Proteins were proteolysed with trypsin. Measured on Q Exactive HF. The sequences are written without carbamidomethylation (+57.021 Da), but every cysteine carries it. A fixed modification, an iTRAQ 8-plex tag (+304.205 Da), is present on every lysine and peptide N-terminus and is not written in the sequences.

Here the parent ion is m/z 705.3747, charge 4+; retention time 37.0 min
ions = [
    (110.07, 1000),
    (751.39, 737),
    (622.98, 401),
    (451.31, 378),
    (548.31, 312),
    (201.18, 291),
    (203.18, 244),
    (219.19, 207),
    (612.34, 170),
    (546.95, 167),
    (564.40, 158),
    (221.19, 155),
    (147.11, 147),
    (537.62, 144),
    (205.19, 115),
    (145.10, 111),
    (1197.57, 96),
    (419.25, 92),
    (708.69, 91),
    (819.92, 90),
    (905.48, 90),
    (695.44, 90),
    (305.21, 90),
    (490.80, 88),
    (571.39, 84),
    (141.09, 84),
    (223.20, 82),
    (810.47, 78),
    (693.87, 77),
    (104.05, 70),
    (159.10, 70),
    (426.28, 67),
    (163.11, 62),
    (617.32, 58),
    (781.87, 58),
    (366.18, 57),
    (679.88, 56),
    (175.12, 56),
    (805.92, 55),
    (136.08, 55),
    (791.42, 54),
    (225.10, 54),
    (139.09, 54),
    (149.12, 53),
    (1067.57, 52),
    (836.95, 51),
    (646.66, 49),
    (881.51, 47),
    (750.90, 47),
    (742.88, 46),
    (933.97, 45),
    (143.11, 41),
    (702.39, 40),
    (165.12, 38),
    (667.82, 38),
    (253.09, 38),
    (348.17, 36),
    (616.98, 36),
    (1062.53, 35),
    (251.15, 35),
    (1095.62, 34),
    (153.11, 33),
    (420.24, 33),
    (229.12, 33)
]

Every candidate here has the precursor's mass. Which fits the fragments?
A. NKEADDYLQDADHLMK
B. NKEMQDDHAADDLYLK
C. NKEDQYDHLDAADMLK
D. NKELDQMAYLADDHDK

C, NKEDQYDHLDAADMLK.

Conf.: 0.99
Ion assignments: imm M (104.05); imm H (110.07); imm Y (136.08); internal DH-CO (225.10); internal LD (229.12); internal HL (251.15); internal DH (253.09); whole tag (305.21); internal DHL (366.18); b1 (419.25); b2²⁺ (426.28); y1 (451.31); b3²⁺ (490.80); b8³⁺ (546.95); b4²⁺ (548.31); y2 (564.40); b5²⁺ (612.34); b10³⁺ (622.98); b11³⁺ (646.66); b6²⁺ (693.87); y3 (695.44); b13³⁺ (708.69); b7-NH3²⁺ (742.88); b7²⁺ (751.39); y4 (810.47); b8²⁺ (819.92); y5 (881.51); b10²⁺ (933.97); b13²⁺ (1062.53); y7 (1067.57); b4 (1095.62)